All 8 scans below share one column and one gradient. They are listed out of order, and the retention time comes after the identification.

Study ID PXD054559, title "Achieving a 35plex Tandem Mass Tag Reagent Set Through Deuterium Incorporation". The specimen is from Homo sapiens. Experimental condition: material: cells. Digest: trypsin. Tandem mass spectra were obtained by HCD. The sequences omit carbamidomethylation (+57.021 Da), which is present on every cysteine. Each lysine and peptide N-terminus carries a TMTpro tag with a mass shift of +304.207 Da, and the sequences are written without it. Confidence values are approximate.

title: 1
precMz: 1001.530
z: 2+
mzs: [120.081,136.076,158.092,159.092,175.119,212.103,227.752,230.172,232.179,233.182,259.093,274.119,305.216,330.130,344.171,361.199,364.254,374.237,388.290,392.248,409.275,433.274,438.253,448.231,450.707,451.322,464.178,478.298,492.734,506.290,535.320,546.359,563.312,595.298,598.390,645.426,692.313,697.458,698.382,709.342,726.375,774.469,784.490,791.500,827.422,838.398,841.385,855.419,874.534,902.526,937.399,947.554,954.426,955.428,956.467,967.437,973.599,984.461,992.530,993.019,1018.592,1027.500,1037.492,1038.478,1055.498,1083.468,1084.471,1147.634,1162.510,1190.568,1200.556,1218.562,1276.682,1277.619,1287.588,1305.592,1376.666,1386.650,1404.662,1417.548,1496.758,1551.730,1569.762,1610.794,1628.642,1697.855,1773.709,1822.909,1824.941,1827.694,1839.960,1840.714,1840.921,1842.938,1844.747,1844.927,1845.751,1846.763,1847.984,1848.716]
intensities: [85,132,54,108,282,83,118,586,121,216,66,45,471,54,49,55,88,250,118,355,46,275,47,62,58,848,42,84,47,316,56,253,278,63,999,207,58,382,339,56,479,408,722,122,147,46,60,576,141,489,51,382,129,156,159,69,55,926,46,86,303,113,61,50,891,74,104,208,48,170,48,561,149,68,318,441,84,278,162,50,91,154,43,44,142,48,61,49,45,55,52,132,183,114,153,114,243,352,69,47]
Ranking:
* SNGYEEAYSVFK (high)
Fragment ions: 451.322 [y_1+], 598.390 [y_2+], 697.458 [y_3+], 784.490 [y_4+], 947.554 [y_5+], 1018.592 [y_6+], 1147.634 [y_7+], 1276.682 [y_8+], 1496.758 [y_10+], 1610.794 [y_11+], 392.248 [b_1+], 506.290 [b_2+], 563.312 [b_3+], 726.375 [b_4+], 855.419 [b_5+], 984.461 [b_6+], 1055.498 [b_7+], 1218.562 [b_8+], 1305.592 [b_9+], 1404.662 [b_10+], 1551.730 [b_11+], 709.342 [b_4-NH3+], 838.398 [b_5-NH3+], 967.437 [b_6-NH3+], 1037.492 [b_7-H2O+], 1038.478 [b_7-NH3+], 1200.556 [b_8-H2O+], 1287.588 [b_9-H2O+], 1386.650 [b_10-H2O+], 364.254 [a_1+], 478.298 [a_2+], 535.320 [a_3+], 698.382 [a_4+], 827.422 [a_5+], 956.467 [a_6+], 1027.500 [a_7+], 1190.568 [a_8+], 1376.666 [a_10+], 993.019 [prec-NH3++], 259.093 [int EE], 330.130 [int EEA], 464.178 [int NGYE], 120.081 [imm(F)], 136.076 [imm(Y)], 305.216 [cleaved tag]
Recorded at 58.2 min

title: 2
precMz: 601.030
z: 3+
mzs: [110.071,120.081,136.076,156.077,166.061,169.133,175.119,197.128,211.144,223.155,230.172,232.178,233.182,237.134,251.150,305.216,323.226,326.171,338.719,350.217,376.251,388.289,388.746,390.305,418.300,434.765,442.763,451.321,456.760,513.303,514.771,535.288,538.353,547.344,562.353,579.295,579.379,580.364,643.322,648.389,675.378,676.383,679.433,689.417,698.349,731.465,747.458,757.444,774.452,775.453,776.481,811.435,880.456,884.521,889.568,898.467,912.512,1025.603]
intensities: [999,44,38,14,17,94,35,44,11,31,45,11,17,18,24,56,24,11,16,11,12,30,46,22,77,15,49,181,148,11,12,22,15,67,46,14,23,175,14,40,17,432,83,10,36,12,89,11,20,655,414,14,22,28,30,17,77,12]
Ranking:
* IEEVHLPVEK (high)
Fragment ions: 451.321 [y_1+], 580.364 [y_2+], 679.433 [y_3+], 776.481 [y_4+], 388.746 [y_4++], 889.568 [y_5+], 418.300 [b_1+], 547.344 [b_2+], 676.383 [b_3+], 775.453 [b_4+], 912.512 [b_5+], 456.760 [b_5++], 1025.603 [b_6+], 513.303 [b_6++], 562.353 [y_2-H2O+], 757.444 [b_4-H2O+], 390.305 [a_1+], 648.389 [a_3+], 747.458 [a_4+], 884.521 [a_5+], 169.133 [int PV-CO], 197.128 [int PV], 211.144 [int LP], 223.155 [int HL-CO], 237.134 [int VH], 251.150 [int HL], 326.171 [int PVE], 350.217 [int VHL], 110.071 [imm(H)], 305.216 [cleaved tag]
Recorded at 57.6 min

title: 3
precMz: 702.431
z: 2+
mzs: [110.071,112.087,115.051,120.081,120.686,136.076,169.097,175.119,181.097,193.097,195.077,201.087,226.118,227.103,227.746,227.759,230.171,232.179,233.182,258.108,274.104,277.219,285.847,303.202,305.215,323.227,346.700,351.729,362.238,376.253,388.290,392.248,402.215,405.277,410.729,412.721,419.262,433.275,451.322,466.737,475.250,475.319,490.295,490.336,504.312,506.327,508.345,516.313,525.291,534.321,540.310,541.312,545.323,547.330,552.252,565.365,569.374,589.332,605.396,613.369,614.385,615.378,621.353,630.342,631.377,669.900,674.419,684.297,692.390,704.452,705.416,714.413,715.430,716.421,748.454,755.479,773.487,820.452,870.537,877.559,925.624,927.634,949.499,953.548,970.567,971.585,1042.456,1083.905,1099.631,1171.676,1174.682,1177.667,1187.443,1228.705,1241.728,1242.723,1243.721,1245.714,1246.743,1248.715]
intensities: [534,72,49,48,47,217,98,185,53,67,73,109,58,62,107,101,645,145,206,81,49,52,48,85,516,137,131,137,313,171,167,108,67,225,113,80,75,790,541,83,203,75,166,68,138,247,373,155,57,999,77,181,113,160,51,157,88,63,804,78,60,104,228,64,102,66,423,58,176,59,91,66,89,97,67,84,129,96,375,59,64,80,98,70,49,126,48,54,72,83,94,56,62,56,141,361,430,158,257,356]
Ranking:
* GATPAPPGK (high)
Fragment ions: 451.322 [y_1+], 508.345 [y_2+], 605.396 [y_3+], 351.729 [y_4++], 773.487 [y_5+], 870.537 [y_6+], 971.585 [y_7+], 362.238 [b_1+], 433.275 [b_2+], 534.321 [b_3+], 631.377 [b_4+], 953.548 [b_8+], 490.336 [y_2-H2O+], 516.313 [b_3-H2O+], 613.369 [b_4-H2O+], 405.277 [a_2+], 506.327 [a_3+], 305.215 [cleaved tag]
Recorded at 19.2 min

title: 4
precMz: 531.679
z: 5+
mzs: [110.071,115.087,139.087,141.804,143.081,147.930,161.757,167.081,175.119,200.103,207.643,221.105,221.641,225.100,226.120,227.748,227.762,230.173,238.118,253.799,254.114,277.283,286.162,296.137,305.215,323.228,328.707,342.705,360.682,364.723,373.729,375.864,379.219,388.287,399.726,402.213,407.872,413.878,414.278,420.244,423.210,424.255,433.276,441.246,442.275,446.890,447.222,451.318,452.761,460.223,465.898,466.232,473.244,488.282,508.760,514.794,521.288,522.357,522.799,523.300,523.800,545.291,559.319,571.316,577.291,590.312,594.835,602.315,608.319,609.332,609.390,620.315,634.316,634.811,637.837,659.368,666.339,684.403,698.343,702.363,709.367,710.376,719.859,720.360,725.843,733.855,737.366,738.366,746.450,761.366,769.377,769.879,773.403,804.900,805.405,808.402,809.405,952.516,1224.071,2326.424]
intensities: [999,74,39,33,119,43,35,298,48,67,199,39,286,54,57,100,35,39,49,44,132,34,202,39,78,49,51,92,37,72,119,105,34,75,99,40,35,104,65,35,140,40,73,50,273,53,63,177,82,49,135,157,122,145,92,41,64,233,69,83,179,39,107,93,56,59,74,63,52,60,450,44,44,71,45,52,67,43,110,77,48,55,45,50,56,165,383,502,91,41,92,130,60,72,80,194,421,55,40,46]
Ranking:
* HELNM[Oxidation]AHNAGAAAAAGTHSAK (high)
Fragment ions: 451.318 [y_1+], 522.357 [y_2+], 609.390 [y_3+], 746.450 [y_4+], 373.729 [y_4++], 424.255 [y_5++], 452.761 [y_6++], 488.282 [y_7++], 523.800 [y_8++], 559.319 [y_9++], 594.835 [y_10++], 442.275 [b_1+], 221.641 [b_1++], 571.316 [b_2+], 286.162 [b_2++], 684.403 [b_3+], 342.705 [b_3++], 399.726 [b_4++], 473.244 [b_5++], 508.760 [b_6++], 577.291 [b_7++], 634.316 [b_8++], 423.210 [b_8+++], 446.890 [b_9+++], 698.343 [b_10++], 465.898 [b_10+++], 733.855 [b_11++], 769.377 [b_12++], 804.900 [b_13++], 364.723 [y_4-H2O++], 514.794 [y_8-H2O++], 952.516 [b_6-CH4SO+], 414.278 [a_1+], 115.087 [int AA-CO], 143.081 [int AA], 200.103 [int AGA], 225.100 [int HS], 296.137 [int GTH], 110.071 [imm(H)], 305.215 [cleaved tag], 447.222 [b_9+++ M+1], 466.232 [b_10+++ M+1], 769.879 [b_12++ M+1], 805.405 [b_13++ M+1]
Recorded at 13.1 min

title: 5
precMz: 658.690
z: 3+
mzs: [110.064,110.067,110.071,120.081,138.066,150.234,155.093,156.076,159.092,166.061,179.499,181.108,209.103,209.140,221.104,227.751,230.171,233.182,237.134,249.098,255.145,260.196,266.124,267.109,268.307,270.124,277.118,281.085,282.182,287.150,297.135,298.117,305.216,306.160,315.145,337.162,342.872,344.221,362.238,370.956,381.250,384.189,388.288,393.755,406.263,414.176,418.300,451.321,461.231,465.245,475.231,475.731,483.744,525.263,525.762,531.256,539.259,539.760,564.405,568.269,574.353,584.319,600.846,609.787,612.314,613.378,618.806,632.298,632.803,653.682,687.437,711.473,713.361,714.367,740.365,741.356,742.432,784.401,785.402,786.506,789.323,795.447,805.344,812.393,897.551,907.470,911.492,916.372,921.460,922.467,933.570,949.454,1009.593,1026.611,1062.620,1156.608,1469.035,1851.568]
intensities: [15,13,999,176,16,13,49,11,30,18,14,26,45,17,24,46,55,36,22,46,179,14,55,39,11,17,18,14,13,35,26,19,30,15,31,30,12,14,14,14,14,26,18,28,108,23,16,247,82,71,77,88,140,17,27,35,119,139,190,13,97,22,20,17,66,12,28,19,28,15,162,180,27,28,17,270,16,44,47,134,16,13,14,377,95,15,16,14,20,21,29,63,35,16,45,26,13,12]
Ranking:
* CFEAHQWFLK (high)
Fragment ions: 451.321 [y_1+], 564.405 [y_2+], 711.473 [y_3+], 897.551 [y_4+], 465.245 [b_1+], 612.314 [b_2+], 741.356 [b_3+], 812.393 [b_4+], 949.454 [b_5+], 475.231 [b_5++], 539.259 [b_6++], 632.298 [b_7++], 584.319 [a_2+], 713.361 [a_3+], 784.401 [a_4+], 921.460 [a_5+], 181.108 [int AH-CO], 209.103 [int AH], 266.124 [int HQ], 277.118 [int FE], 287.150 [int QW-CO], 315.145 [int QW], 337.162 [int AHQ], 110.071 [imm(H)], 120.081 [imm(F)], 159.092 [imm(W)], 305.216 [cleaved tag], 475.731 [b_5++ M+1], 539.760 [b_6++ M+1], 632.803 [b_7++ M+1], 922.467 [a_5+ M+1]
Recorded at 63.4 min

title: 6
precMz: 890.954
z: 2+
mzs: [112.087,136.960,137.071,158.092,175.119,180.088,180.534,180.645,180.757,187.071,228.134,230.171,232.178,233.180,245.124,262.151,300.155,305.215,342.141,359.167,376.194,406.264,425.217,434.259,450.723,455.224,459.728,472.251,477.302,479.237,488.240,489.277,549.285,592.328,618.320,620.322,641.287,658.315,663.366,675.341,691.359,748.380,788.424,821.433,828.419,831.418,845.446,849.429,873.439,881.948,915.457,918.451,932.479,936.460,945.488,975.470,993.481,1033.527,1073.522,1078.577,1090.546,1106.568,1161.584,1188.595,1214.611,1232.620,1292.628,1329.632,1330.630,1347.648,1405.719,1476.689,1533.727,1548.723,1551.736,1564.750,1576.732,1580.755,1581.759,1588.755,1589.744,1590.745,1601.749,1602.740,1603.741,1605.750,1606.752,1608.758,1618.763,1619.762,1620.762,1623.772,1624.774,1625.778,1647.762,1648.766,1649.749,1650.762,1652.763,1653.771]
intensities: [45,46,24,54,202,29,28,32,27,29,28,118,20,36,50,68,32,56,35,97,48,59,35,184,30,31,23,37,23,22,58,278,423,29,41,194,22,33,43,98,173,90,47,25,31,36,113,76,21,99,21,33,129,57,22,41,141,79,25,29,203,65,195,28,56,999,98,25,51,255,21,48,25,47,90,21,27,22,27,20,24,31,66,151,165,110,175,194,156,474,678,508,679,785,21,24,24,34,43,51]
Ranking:
* EDAAGTSGLGELNSR (high)
Fragment ions: 175.119 [y_1+], 262.151 [y_2+], 376.194 [y_3+], 489.277 [y_4+], 618.320 [y_5+], 675.341 [y_6+], 788.424 [y_7+], 845.446 [y_8+], 932.479 [y_9+], 1033.527 [y_10+], 1090.546 [y_11+], 1161.584 [y_12+], 1232.620 [y_13+], 1347.648 [y_14+], 434.259 [b_1+], 549.285 [b_2+], 620.322 [b_3+], 691.359 [b_4+], 748.380 [b_5+], 849.429 [b_6+], 936.460 [b_7+], 993.481 [b_8+], 1106.568 [b_9+], 1292.628 [b_11+], 1405.719 [b_12+], 158.092 [y_1-NH3+], 245.124 [y_2-NH3+], 359.167 [y_3-NH3+], 472.251 [y_4-NH3+], 658.315 [y_6-NH3+], 828.419 [y_8-NH3+], 915.457 [y_9-NH3+], 1073.522 [y_11-NH3+], 1214.611 [y_13-H2O+], 1329.632 [y_14-H2O+], 1330.630 [y_14-NH3+], 831.418 [b_6-H2O+], 918.451 [b_7-H2O+], 975.470 [b_8-H2O+], 406.264 [a_1+], 592.328 [a_3+], 663.366 [a_4+], 821.433 [a_6+], 1078.577 [a_9+], 881.948 [prec-H2O++], 187.071 [int DA], 228.134 [int LN], 300.155 [int LGE], 112.087 [imm(R-NH3)], 305.215 [cleaved tag]
Recorded at 26.1 min

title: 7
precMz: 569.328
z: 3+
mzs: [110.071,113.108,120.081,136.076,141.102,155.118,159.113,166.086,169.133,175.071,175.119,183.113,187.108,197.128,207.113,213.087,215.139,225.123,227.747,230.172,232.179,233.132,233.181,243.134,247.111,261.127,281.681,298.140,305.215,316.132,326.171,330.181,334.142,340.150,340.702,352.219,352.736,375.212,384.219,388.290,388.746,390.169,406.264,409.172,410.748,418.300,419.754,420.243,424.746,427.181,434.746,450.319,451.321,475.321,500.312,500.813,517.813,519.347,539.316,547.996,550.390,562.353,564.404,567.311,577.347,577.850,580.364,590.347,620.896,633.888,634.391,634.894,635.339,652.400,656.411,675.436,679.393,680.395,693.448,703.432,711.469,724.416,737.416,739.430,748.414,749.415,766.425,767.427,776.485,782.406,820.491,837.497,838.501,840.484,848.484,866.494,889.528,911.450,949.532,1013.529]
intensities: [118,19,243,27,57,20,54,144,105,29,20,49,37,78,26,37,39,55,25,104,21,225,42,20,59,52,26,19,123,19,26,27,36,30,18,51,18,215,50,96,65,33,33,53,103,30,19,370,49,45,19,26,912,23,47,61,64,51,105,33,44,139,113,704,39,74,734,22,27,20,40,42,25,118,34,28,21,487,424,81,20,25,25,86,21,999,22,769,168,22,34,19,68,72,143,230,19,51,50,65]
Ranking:
* DFLSVM[Oxidation]LEK (high)
Fragment ions: 451.321 [y_1+], 580.364 [y_2+], 693.448 [y_3+], 840.484 [y_4+], 420.243 [b_1+], 567.311 [b_2+], 680.395 [b_3+], 767.427 [b_4+], 866.494 [b_5+], 1013.529 [b_6+], 562.353 [y_2-H2O+], 281.681 [y_2-H2O++], 675.436 [y_3-H2O+], 776.485 [y_4-CH4SO+], 749.415 [b_4-H2O+], 848.484 [b_5-H2O+], 949.532 [b_6-CH4SO+], 539.316 [a_2+], 652.400 [a_3+], 739.430 [a_4+], 838.501 [a_5+], 547.996 [prec-CH4SO+++], 159.113 [int SV-CO], 187.108 [int SV], 215.139 [int LE-CO], 225.123 [int LE-H2O], 233.132 [int M[Oxidation]L-CO], 243.134 [int LE], 247.111 [int VM[Oxidation]], 261.127 [int M[Oxidation]L], 316.132 [int SVM[Oxidation]-H2O], 334.142 [int SVM[Oxidation]], 390.169 [int M[Oxidation]LE], 120.081 [imm(F)], 305.215 [cleaved tag]
Recorded at 72.9 min

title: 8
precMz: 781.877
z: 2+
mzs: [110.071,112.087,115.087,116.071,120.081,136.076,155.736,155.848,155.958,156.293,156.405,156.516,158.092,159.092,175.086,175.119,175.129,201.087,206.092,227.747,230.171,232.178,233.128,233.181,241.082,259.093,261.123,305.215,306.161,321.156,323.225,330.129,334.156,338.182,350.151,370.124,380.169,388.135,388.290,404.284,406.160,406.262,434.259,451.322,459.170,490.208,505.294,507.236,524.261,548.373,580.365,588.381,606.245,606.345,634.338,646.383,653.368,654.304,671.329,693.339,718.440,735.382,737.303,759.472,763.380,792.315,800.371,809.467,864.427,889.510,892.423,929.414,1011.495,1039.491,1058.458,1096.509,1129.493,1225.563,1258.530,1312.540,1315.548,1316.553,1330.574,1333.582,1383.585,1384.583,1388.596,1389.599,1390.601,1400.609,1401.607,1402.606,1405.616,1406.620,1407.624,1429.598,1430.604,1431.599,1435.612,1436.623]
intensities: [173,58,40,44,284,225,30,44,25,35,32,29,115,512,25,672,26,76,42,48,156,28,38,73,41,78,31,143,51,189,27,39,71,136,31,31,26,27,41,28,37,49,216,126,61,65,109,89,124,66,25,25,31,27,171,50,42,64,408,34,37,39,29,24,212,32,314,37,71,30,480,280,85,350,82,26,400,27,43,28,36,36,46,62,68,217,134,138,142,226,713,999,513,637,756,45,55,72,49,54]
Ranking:
* EAEEEFWYR (high)
Fragment ions: 175.119 [y_1+], 338.182 [y_2+], 524.261 [y_3+], 671.329 [y_4+], 800.371 [y_5+], 929.414 [y_6+], 1058.458 [y_7+], 1129.493 [y_8+], 434.259 [b_1+], 505.294 [b_2+], 634.338 [b_3+], 763.380 [b_4+], 892.423 [b_5+], 1039.491 [b_6+], 1225.563 [b_7+], 158.092 [y_1-NH3+], 321.156 [y_2-NH3+], 507.236 [y_3-NH3+], 654.304 [y_4-NH3+], 406.262 [a_1+], 606.345 [a_3+], 735.382 [a_4+], 864.427 [a_5+], 1011.495 [a_6+], 201.087 [int AE], 241.082 [int EE-H2O], 259.093 [int EE], 306.161 [int FW-CO], 330.129 [int AEE], 334.156 [int FW], 350.151 [int WY], 370.124 [int EEE-H2O], 388.135 [int EEE], 406.160 [int EEF], 459.170 [int AEEE], 112.087 [imm(R-NH3)], 120.081 [imm(F)], 136.076 [imm(Y)], 159.092 [imm(W)], 305.215 [cleaved tag]
Recorded at 45.9 min